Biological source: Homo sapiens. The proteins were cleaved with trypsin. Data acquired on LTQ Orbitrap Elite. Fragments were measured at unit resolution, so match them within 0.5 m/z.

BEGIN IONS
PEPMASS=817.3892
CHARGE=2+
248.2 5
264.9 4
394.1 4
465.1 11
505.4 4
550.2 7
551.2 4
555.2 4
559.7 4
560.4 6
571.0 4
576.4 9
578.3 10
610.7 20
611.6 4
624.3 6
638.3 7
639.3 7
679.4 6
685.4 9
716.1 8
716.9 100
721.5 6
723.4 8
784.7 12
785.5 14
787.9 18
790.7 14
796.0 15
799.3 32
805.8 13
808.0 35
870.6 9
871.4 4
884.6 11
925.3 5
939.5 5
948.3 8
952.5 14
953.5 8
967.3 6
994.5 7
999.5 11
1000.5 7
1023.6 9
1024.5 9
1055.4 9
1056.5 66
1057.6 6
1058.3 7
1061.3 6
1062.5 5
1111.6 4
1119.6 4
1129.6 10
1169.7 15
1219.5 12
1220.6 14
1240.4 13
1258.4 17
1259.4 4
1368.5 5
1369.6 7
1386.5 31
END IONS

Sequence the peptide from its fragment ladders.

Precursor m/z 817.3892 at 2+ works out to 1632.764 Da neutral mass.

The y series goes from the C-terminus, and its starting value is water plus a proton (19.018):
y2 248.2: +229.2 = a gap that may be D + N, or K/Q + T (this step gives no order)
y4 505.4: +257.2 = a gap that may be A + W, or C(+57.02) + P, or E + K/Q, or R + T (this step gives no order)
y5 576.4: +71.0 = A
y6 723.4: +147.0 = F
y7 870.6: +147.2 = possibly F, or M(+15.99)
y8 999.5: +128.9 = E
y9 1056.5: +57.0 = G
y10 1169.7: +113.2 = L/I
From the end of the y ladder to the whole peptide (MH+): 464.1 = a gap of unknown composition

The b-ion series, read from the N-terminus, with a start of 1.007 (one proton):
b2 264.9: +263.9 = a gap that may be T + Y (this step gives no order)
b3 394.1: +129.2 = E
b4 465.1: +71.0 = A
b5 578.3: +113.2 = L/I
b(n) 1058.3: +480.0 = a gap of unknown composition
b(n) 1129.6: +71.3 = A
b(n) 1258.4: +128.8 = E
b(n) 1386.5: +128.1 = K/Q
Between the last b ion and the whole peptide (MH+ - H2O): 229.3 = a gap that may be D + N, or K/Q + T (this step gives no order)

Result: <gap 263.9>EALGE<gap 147.2>FAE(K/Q)<gap 229.2>, incomplete where a mass is shown. L stands for leucine or isoleucine, which have the same mass.

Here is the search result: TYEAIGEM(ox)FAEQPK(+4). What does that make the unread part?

263.9 Da is TY, whose residues add up to 264.111.
147.2 Da is M(ox), whose residues add up to 147.035.
229.2 Da is PK(+4), whose residues add up to 229.173.
Calculated mass 1632.764 Da; observed 1632.764 Da.

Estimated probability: 0.99
Labelled peaks: 1056.5 is y9, 808.0 is p-H2O²⁺, 1386.5 is b12, 1258.4 is b11, 1169.7 is y10, 1240.4 is b11-H2O or y11, 999.5 is y8, 465.1 is b4, 578.3 is b5, 1129.6 is b10, 576.4 is y5, 685.4 is y12²⁺, 870.6 is y7, 723.4 is y6, 1000.5 is y8 13C, 550.2 is a5, 1058.3 is b9, 1057.6 is y9 13C, 560.4 is b5-H2O, 1368.5 is b12-H2O, 248.2 is y2, 1259.4 is b11 13C, 394.1 is b3, 871.4 is y7 13C, 505.4 is y4, 264.9 is b2, 1111.6 is b10-H2O